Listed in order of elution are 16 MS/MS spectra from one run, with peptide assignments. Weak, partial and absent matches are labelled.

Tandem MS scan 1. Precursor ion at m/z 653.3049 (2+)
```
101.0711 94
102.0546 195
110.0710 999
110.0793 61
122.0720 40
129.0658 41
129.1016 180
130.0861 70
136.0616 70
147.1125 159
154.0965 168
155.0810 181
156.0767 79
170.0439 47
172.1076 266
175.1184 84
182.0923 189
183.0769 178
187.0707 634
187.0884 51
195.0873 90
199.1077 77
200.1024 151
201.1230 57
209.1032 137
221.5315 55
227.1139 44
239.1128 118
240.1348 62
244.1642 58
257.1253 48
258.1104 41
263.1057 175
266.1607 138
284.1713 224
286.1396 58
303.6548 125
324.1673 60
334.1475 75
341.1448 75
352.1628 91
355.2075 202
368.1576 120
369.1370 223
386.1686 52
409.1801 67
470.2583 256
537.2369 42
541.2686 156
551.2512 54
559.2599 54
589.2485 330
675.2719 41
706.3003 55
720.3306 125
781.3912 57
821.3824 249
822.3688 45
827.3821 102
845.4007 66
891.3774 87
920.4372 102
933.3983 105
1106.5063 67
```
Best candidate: unassigned

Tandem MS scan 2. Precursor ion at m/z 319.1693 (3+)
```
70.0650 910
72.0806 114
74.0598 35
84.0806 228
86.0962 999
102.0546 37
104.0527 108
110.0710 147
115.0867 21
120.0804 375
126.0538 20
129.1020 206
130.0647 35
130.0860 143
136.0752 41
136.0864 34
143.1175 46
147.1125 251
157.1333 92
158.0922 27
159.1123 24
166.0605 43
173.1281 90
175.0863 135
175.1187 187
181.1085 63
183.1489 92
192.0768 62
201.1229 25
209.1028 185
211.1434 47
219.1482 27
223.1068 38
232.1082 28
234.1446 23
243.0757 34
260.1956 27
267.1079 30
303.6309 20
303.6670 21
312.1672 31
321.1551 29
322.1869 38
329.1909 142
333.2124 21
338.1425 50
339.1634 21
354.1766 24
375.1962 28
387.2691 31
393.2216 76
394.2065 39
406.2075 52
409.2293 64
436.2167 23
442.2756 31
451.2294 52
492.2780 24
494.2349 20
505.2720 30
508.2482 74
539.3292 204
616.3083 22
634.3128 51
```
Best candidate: LAHEVGW(ox)K - 0.35; alternatively something unlisted - 0.65
Fragment matches: 147.1125 -> y1+ +K; 74.0598 -> y1++; 406.2075 -> y3+ +GW(ox); 505.2720 -> y4+ +V; 634.3128 -> y5+ +E; 322.1869 -> b3+ +LAH; 451.2294 -> b4+ +E; 129.1020 -> y1-H2O+; 130.0860 -> y1-NH3+; 616.3083 -> y5-H2O+; 157.1333 -> a2+; 338.1425 -> int. AHE; 72.0806 -> immonium V; 84.0806 -> immonium K-NH3; 86.0962 -> immonium L/I; 102.0546 -> immonium E; 110.0710 -> immonium H

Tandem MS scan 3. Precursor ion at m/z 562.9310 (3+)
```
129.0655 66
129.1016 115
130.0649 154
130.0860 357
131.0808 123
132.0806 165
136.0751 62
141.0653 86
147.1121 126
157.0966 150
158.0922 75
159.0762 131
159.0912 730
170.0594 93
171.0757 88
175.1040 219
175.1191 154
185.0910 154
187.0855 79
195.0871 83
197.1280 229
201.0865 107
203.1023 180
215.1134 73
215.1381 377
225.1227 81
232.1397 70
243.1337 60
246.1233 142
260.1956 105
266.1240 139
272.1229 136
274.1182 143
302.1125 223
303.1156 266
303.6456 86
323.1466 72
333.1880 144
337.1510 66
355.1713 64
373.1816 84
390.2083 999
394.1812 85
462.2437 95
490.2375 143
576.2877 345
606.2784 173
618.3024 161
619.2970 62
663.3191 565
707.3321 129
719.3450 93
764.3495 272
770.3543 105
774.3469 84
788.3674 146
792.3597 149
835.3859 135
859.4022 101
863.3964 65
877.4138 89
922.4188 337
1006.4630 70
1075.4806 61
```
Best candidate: ELAGHQTSAESWGTGR - 0.99
Fragment matches: 175.1191 -> y1+ +R; 232.1397 -> y2+ +G; 333.1880 -> y3+ +T; 390.2083 -> y4+ +G; 576.2877 -> y5+ +W; 663.3191 -> y6+ +S; 792.3597 -> y7+ +E; 863.3964 -> y8+ +A; 243.1337 -> b2+ +EL; 158.0922 -> y1-NH3+; 215.1134 -> y2-NH3+; 373.1816 -> y4-NH3+; 774.3469 -> y7-H2O+; 225.1227 -> b2-H2O+; 490.2375 -> b5-H2O+; 618.3024 -> b6-H2O+; 719.3450 -> b7-H2O+; 877.4138 -> b9-H2O+; 1006.4630 -> b10-H2O+; 215.1381 -> a2+; 129.0655 -> int. AG; 131.0808 -> int. SA-CO; 141.0653 -> int. SA-H2O; 159.0762 -> int. SA; 195.0871 -> int. GH; 201.0865 -> int. AE; 246.1233 -> int. SW-CO; 266.1240 -> int. HQ; 274.1182 -> int. SW; 323.1466 -> int. GHQ; 394.1812 -> int. AGHQ; 159.0912 -> immonium W

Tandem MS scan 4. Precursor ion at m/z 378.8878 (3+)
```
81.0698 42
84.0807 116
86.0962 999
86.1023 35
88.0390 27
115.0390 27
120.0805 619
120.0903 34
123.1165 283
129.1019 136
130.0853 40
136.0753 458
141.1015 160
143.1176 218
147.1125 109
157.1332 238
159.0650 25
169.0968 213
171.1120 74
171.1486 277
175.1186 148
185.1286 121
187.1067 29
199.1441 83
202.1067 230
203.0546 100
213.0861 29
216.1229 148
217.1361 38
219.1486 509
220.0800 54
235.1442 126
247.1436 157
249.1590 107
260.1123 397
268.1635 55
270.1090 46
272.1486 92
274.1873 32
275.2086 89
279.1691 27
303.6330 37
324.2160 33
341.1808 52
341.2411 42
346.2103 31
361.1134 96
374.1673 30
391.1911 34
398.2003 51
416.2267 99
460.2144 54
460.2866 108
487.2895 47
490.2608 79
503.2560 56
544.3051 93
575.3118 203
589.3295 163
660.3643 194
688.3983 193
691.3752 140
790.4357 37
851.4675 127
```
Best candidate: LAVYIDK(cm)VR - 0.75; alternatively something unlisted - 0.25
Fragment matches: 175.1186 -> y1+ +R; 274.1873 -> y2+ +V; 460.2866 -> y3+ +K(cm); 575.3118 -> y4+ +D; 688.3983 -> y5+ +I; 851.4675 -> y6+ +Y; 185.1286 -> b2+ +LA; 157.1332 -> a2+; 86.0962 -> immonium L/I; 88.0390 -> immonium D; 136.0753 -> immonium Y

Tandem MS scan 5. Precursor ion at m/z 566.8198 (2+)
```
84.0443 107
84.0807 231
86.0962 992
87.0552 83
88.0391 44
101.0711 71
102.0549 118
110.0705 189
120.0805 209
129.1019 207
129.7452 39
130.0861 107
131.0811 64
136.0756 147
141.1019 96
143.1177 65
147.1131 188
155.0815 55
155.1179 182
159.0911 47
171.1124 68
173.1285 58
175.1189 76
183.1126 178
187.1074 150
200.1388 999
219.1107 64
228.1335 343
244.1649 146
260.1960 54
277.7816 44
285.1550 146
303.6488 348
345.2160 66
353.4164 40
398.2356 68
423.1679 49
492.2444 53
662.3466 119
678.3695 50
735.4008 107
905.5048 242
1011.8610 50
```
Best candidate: NIGLGFK(cm)TPK - 0.70; alternatively something unlisted - 0.30
Fragment matches: 147.1131 -> y1+ +K; 244.1649 -> y2+ +P; 345.2160 -> y3+ +T; 735.4008 -> y6+ +GFK(cm); 905.5048 -> y8+ +GL; 228.1335 -> b2+ +NI; 285.1550 -> b3+ +G; 398.2356 -> b4+ +L; 129.1019 -> y1-H2O+; 130.0861 -> y1-NH3+; 87.0552 -> a1+; 200.1388 -> a2+; 143.1177 -> int. IG-CO; 171.1124 -> int. IG; 492.2444 -> int. GFK(cm)T; 84.0807 -> immonium K-NH3; 86.0962 -> immonium L/I; 120.0805 -> immonium F

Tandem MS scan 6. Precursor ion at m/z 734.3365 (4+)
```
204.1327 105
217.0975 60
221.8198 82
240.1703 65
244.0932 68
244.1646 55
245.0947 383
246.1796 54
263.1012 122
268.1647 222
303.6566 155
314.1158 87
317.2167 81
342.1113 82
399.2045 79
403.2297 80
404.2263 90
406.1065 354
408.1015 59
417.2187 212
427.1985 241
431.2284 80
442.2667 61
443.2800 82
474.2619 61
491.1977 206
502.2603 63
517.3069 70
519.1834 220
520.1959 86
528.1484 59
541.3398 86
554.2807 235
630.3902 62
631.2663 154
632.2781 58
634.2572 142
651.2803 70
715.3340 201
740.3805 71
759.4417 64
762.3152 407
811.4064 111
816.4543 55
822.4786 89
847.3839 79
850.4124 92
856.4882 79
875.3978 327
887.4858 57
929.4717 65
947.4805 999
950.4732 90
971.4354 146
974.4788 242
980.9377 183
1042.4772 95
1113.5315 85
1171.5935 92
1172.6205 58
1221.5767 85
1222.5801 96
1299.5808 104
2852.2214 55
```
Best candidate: HVNGQDQ(-nh3)IVPGLYAC(cam)GEAAC(cam)ASVHGANR - 0.15; alternatively HVN(-nh3)GQDQIVPGLYAC(cam)GEAAC(cam)ASVHGANR - 0.15; alternatively HVNGQ(-nh3)DQIVPGLYAC(cam)GEAAC(cam)ASVHGANR - 0.10; alternatively something unlisted - 0.60
The doubt is over which residue is modified.
Fragment matches for the first candidate: 417.2187 -> y4+; 554.2807 -> y5+ +H; 740.3805 -> y7+ +SV; 811.4064 -> y8+ +A; 971.4354 -> y9+ +C(cam); 1042.4772 -> y10+ +A; 1113.5315 -> y11+ +A; 1299.5808 -> y13+ +GE; 980.9377 -> y19++; 651.2803 -> b6+; 762.3152 -> b7+ +Q(-nh3); 875.3978 -> b8+ +I; 974.4788 -> b9+ +V; 634.2572 -> b6-NH3+; 268.1647 -> int. PGL; 431.2284 -> int. PGLY; 502.2603 -> int. PGLYA

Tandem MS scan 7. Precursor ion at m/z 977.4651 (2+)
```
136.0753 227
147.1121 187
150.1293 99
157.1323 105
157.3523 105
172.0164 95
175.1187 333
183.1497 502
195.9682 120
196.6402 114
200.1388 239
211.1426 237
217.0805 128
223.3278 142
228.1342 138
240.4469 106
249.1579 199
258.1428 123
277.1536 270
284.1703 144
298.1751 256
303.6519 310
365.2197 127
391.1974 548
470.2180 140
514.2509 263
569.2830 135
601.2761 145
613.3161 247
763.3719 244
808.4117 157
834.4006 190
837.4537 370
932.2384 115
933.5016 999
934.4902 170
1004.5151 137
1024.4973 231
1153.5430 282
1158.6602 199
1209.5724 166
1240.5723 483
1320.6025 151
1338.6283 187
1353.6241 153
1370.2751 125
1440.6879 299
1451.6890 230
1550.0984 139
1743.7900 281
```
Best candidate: PLSSESLSESEYIEEVR - 0.99
Fragment matches: 175.1187 -> y1+ +R; 808.4117 -> y6+; 1024.4973 -> y8+ +SE; 1153.5430 -> y9+ +E; 1240.5723 -> y10+ +S; 1440.6879 -> y12+ +SL; 1743.7900 -> y15+ +SSE; 211.1426 -> b2+ +PL; 298.1751 -> b3+ +S; 514.2509 -> b5+ +SE; 601.2761 -> b6+ +S; 183.1497 -> a2+; 136.0753 -> immonium Y

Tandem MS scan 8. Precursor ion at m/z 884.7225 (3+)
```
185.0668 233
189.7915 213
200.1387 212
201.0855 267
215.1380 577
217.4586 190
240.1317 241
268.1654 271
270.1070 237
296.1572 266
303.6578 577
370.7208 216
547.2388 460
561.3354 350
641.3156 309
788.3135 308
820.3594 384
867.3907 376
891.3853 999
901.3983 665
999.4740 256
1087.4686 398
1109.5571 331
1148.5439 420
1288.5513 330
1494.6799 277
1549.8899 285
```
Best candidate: RGSENEDLWAESEGTVAC(cam)LGAEDR at M+1 - 0.90
Fragment matches: 547.2388 -> y5+; 820.3594 -> y7+ +C(cam)L; 891.3853 -> y8+ +A; 1148.5439 -> y11+ +GTV; 788.3135 -> b7+; 901.3983 -> b8+ +L; 1087.4686 -> b9+ +W; 867.3907 -> y16-NH3++; 201.0855 -> int. AE

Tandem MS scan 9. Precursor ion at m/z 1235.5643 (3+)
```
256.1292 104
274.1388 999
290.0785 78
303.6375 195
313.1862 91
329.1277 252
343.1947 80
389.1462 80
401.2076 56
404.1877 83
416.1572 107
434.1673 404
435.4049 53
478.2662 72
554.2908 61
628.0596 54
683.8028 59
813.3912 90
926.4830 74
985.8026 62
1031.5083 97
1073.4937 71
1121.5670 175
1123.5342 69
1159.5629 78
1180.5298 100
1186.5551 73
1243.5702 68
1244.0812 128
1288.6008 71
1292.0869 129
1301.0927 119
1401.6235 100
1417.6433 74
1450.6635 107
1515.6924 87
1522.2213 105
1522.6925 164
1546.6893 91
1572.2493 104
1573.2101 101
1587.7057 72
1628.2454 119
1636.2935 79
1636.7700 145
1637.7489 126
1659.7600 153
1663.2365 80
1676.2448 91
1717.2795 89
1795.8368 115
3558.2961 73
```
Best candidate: EILGTAQSVGC(cam)NVDGR(cit)HPHDIIDDINSGAVEC(cam)PAS - 0.30; alternatively EILGTAQSVGC(cam)N(deam)VDGRHPHDIIDDINSGAVEC(cam)PAS - 0.15; alternatively EILGTAQ(deam)SVGC(cam)NVDGRHPHDIIDDINSGAVEC(cam)PAS - 0.10; alternatively something unlisted - 0.45
The doubt is over which residue is modified.
Fragment matches for the first candidate: 274.1388 -> y3+ +PAS; 434.1673 -> y4+ +C(cam); 1795.8368 -> b17+; 1243.5702 -> b23++; 1301.0927 -> b24++ +D; 1522.2213 -> b29++; 1636.2935 -> b31++ +VE; 256.1292 -> y3-H2O+; 416.1572 -> y4-H2O+; 1587.7057 -> y30-NH3++; 1637.7489 -> y31-H2O++; 1292.0869 -> b24-H2O++; 329.1277 -> int. C(cam)PA; 343.1947 -> int. LGTA; 389.1462 -> int. VEC(cam); 1244.0812 -> b23++ 13C

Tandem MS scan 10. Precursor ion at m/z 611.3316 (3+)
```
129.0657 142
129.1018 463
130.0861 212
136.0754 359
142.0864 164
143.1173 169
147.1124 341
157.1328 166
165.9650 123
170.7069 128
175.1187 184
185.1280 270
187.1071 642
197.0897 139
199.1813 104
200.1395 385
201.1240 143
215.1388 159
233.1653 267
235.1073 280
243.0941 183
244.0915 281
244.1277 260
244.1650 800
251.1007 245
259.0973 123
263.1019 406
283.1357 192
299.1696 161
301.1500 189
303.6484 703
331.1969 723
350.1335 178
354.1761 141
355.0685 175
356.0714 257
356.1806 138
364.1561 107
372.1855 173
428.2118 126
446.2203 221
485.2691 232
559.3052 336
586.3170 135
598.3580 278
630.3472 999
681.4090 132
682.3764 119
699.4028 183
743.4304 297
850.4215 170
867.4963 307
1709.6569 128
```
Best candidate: AGGK(cm)ILTFDQLALDSPK - 0.70; alternatively something unlisted - 0.30
Fragment matches: 147.1124 -> y1+ +K; 244.1650 -> y2+ +P; 331.1969 -> y3+ +S; 446.2203 -> y4+ +D; 559.3052 -> y5+ +L; 630.3472 -> y6+ +A; 743.4304 -> y7+ +L; 129.0657 -> b2+ +AG; 372.1855 -> b4+ +GK(cm); 485.2691 -> b5+ +I; 598.3580 -> b6+ +L; 699.4028 -> b7+ +T; 129.1018 -> y1-H2O+; 130.0861 -> y1-NH3+; 428.2118 -> y4-H2O+; 354.1761 -> b4-H2O+; 682.3764 -> b7-NH3+; 301.1500 -> int. GGK(cm)

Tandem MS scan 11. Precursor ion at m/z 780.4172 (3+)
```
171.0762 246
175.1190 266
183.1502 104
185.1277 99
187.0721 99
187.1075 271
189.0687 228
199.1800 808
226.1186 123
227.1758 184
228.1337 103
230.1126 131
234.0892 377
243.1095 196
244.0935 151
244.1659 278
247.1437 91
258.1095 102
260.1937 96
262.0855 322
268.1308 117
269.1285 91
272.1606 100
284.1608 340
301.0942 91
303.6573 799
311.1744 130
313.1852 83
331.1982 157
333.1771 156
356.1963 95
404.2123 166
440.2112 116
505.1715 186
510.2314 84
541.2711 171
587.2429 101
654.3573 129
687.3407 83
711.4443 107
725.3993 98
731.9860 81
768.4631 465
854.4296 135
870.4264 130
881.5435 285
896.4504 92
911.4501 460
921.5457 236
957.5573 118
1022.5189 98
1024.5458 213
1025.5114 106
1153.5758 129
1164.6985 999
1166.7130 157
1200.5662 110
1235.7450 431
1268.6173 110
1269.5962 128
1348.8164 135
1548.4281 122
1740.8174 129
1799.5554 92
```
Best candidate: C(cam)TGGEVGATSALAPK(cm)IGPLGLSPK - 0.40; alternatively something unlisted - 0.60
Fragment matches: 244.1659 -> y2+ +PK; 331.1982 -> y3+ +S; 711.4443 -> y7+; 768.4631 -> y8+ +G; 881.5435 -> y9+ +I; 1164.6985 -> y11+ +PK(cm); 1235.7450 -> y12+ +A; 1348.8164 -> y13+ +L; 262.0855 -> b2+ +C(cam)T; 505.1715 -> b5+ +GGE; 313.1852 -> y3-H2O+; 301.0942 -> b3-H2O+; 854.4296 -> b18-H2O++; 911.4501 -> b19-NH3++; 234.0892 -> a2+; 228.1337 -> int. VGA; 230.1126 -> int. GAT; 244.0935 -> int. GGE; 272.1606 -> int. SAL

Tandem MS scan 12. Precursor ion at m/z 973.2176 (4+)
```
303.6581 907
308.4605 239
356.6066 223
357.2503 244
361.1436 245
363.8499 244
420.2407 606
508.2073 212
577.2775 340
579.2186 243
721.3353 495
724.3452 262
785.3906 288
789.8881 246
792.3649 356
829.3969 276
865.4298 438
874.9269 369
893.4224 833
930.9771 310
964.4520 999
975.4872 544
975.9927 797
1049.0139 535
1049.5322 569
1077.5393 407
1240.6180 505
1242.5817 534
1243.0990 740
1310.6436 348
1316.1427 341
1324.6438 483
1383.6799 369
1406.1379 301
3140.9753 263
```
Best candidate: ERTNVANFPGHSGPITSIAFSEN(deam)GYYLATAADDSSVK at M+2 - 0.45; alternatively ERTNVANFPGHSGPITSIAFSENGYYLATAADDSSVK at M+3 - 0.40; alternatively something unlisted - 0.15
The 1 Da shift has two readings: isotope or deamidation.
Fragment matches for the first candidate: 420.2407 -> y4+; 721.3353 -> y7+ +ADD; 792.3649 -> y8+ +A; 893.4224 -> y9+ +T; 964.4520 -> y10+ +A; 1077.5393 -> y11+ +L; 1240.6180 -> y12+ +Y; 785.3906 -> b7+; 1310.6436 -> b12+; 975.4872 -> b19++; 1049.0139 -> b20++ +F; 1243.0990 -> b24++; 1324.6438 -> b25++ +Y; 1406.1379 -> b26++ +Y; 724.3452 -> b14-NH3++; 874.9269 -> b17-NH3++; 930.9771 -> b18-H2O++; 975.9927 -> b19++ 13C

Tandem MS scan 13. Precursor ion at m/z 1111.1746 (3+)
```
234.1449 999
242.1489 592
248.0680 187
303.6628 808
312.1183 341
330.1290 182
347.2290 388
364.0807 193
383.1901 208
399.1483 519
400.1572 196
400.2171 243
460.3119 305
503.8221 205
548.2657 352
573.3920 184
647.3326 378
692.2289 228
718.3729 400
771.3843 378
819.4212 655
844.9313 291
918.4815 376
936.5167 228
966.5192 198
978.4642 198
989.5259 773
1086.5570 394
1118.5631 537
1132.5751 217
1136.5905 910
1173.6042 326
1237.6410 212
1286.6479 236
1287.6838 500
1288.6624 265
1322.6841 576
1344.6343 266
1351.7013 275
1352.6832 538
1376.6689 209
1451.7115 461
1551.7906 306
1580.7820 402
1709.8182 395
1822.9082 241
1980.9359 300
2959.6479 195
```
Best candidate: EAESC(cam)DC(cam)LQGFQMTHSLGGGTGSGMGTLLISK at M+2 - 0.60; alternatively something unlisted - 0.40
Fragment matches: 234.1449 -> y2+ +SK; 347.2290 -> y3+ +I; 460.3119 -> y4+ +L; 573.3920 -> y5+ +L; 330.1290 -> b3+ +EAE; 989.5259 -> y10-NH3+; 312.1183 -> b3-H2O+; 399.1483 -> b4-H2O+

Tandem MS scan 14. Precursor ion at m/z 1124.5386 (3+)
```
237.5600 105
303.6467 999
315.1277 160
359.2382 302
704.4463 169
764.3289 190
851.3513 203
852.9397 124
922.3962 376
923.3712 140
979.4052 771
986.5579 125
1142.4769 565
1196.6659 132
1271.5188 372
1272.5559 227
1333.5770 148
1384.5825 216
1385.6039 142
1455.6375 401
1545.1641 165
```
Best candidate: no confident match

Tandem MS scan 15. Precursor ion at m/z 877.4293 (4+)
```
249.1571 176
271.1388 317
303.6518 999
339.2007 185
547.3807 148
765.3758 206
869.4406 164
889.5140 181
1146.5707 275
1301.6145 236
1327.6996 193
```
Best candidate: VNGIDYQLYFPITQDREQLM(ox)FPFHFVDR at M+2 - 0.50; alternatively VN(deam)GIDYQLYFPITQDREQLM(ox)FPFHFVDR at M+1 - 0.05; alternatively something unlisted - 0.45
The 1 Da shift has two readings: isotope or deamidation.
Fragment matches for the first candidate: 869.4406 -> y13++; 1146.5707 -> y18++; 1301.6145 -> y20++ +YF; 271.1388 -> b3+ +VNG

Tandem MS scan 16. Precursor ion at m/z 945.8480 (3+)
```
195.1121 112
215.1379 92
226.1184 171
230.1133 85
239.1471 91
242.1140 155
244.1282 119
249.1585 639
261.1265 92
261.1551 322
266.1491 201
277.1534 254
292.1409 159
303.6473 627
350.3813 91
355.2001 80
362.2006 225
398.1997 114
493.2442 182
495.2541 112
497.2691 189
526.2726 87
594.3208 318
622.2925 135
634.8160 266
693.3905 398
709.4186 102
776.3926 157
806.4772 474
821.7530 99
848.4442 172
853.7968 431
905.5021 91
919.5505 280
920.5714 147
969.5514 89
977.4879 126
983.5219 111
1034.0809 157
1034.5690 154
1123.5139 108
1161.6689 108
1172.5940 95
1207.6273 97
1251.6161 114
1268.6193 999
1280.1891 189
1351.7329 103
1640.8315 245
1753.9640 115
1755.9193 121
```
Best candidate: YLPPATQVVLISATLPH(cam)EILEMTNK - 0.40; alternatively something unlisted - 0.60
Fragment matches: 261.1551 -> y2+ +NK; 362.2006 -> y3+ +T; 493.2442 -> y4+ +M; 622.2925 -> y5+ +E; 848.4442 -> y7+ +IL; 977.4879 -> y8+ +E; 1268.6193 -> y10+ +PH(cam); 634.8160 -> y10++; 1640.8315 -> y14+; 983.5219 -> y17++ +VLI; 1280.1891 -> y23++; 853.7968 -> y23+++; 277.1534 -> b2+ +YL; 969.5514 -> b9+; 244.1282 -> y2-NH3+; 1251.6161 -> y10-NH3+; 249.1585 -> a2+; 195.1121 -> int. PP; 215.1379 -> int. TL; 230.1133 -> int. TQ; 266.1491 -> int. PPA; 292.1409 -> int. PH(cam); 398.1997 -> int. PATQ; 495.2541 -> int. PPATQ; 497.2691 -> int. PATQV; 594.3208 -> int. PPATQV; 776.3926 -> int. PH(cam)EILE

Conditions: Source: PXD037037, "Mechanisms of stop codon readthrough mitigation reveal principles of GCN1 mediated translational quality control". The study's record names Caenorhabditis elegans and Homo sapiens. The peptides come from proteins digested with trypsin. Fragmentation was carried out by HCD, with Q Exactive HF as the instrument.